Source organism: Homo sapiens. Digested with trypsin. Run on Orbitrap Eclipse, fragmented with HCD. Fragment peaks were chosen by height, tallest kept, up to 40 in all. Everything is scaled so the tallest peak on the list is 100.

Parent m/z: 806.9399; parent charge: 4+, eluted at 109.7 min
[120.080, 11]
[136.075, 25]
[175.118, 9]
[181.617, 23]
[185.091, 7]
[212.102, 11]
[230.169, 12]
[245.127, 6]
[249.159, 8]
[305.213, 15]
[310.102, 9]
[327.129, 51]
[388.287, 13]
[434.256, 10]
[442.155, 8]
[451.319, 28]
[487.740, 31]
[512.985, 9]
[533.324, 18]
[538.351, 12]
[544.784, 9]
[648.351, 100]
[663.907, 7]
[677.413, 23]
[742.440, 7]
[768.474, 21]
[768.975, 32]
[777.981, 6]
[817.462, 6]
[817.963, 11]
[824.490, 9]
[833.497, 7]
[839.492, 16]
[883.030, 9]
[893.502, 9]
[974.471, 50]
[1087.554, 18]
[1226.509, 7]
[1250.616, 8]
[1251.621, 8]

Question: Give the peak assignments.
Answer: 451.319 (y1 +K[TMTpro]) | 677.413 (y3 +PE) | 817.462 (y8^2) | 434.256 (b1 +[TMTpro]-E) | 533.324 (b2 +V) | 648.351 (b3 +D) | 974.471 (b6 +PND) | 1087.554 (b7 +L) | 1250.616 (b8 +Y) | 893.502 (y5-H3PO4) | 768.474 (y8-H3PO4^2) | 212.102 (internal PN) | 327.129 (internal DPN) | 442.155 (internal DPND) | 120.080 (Imm-F) | 136.075 (Imm-Y) | 305.213 (intact tag) | 768.975 (y8-H3PO4^2 M+1) | 817.963 (y8^2 M+1) | 1251.621 (b8 M+1)

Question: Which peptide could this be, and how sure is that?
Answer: [TMTpro]-EVDPNDLYIVEPLK[TMTpro]FS[Phospho]PEK[TMTpro] (very strong, 99%)